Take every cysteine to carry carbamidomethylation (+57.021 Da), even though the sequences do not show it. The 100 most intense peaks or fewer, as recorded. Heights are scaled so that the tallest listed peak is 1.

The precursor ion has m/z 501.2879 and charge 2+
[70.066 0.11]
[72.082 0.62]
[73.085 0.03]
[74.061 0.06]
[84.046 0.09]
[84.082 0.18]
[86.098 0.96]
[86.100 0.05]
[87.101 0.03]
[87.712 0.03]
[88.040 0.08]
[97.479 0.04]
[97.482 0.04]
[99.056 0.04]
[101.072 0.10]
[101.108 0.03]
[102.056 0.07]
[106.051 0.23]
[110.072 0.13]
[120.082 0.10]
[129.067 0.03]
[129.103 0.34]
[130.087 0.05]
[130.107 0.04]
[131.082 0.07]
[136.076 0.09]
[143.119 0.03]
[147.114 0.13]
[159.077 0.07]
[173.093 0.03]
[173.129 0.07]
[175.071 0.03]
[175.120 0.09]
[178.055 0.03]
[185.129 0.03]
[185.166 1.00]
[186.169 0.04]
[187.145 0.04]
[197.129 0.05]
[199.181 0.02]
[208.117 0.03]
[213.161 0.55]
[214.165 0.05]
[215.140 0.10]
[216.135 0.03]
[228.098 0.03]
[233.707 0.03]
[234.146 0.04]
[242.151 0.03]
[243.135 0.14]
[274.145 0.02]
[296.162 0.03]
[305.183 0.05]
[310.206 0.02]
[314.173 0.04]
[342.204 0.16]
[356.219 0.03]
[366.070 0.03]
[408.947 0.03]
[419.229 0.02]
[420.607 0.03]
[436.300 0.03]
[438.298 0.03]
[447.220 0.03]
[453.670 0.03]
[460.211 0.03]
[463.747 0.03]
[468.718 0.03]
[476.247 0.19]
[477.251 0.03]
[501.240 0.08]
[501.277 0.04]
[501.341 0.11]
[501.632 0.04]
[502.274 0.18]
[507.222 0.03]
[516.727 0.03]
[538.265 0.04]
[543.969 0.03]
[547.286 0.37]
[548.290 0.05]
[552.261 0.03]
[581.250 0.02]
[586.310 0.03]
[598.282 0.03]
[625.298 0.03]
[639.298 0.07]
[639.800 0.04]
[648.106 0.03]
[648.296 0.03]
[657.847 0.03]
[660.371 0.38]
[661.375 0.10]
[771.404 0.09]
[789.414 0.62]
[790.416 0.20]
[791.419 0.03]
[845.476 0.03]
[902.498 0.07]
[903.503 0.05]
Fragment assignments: 147.11 y1, 234.15 y2, 305.18 y3, 419.23 y4, 476.25 y5, 547.29 y6, 274.15 y6++, 660.37 y7, 789.41 y8, 902.50 y9, 213.16 b2, 342.20 b3, 129.10 y1-H2O, 130.09 y1-NH3, 216.14 y2-H2O, 771.40 y8-H2O, 185.17 a2, 101.07 internal AG-CO, 129.07 internal AG, 131.08 internal AS-CO, 159.08 internal AS, 185.13 internal LA, 215.14 internal LE-CO, 242.15 internal LAG, 243.14 internal LE, 296.16 internal ELA-H2O, 314.17 internal ELA, 356.22 internal LEL, 72.08 imm(V), 84.05 imm(E-H2O), 84.08 imm(K-NH3), 86.10 imm(L/I), 101.11 imm(K), 102.06 imm(E), 73.09 imm(V) 13C, 87.10 imm(L/I) 13C, 130.11 y1-H2O 13C, 186.17 a2 13C, 214.17 b2 13C, 477.25 y5 13C, 548.29 y6 13C, 661.38 y7 13C, 790.42 y8 13C, 791.42 y8 13C2, 903.50 y9 13C
Peptide call: VLELAGNASK
Confidence: 0.99
Monoisotopic mass: 1000.5553 Da | Intensity explained: 73% | Backbone bonds with an ion: 9 of 9 | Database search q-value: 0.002

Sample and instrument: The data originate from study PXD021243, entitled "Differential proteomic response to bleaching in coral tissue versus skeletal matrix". Sample conditions: organism: Montipora capitata; material: skeletal matrix; treatment: non-bleached. Proteolysis: trypsin. Peptides were fragmented with HCD and the spectra were recorded on Q Exactive.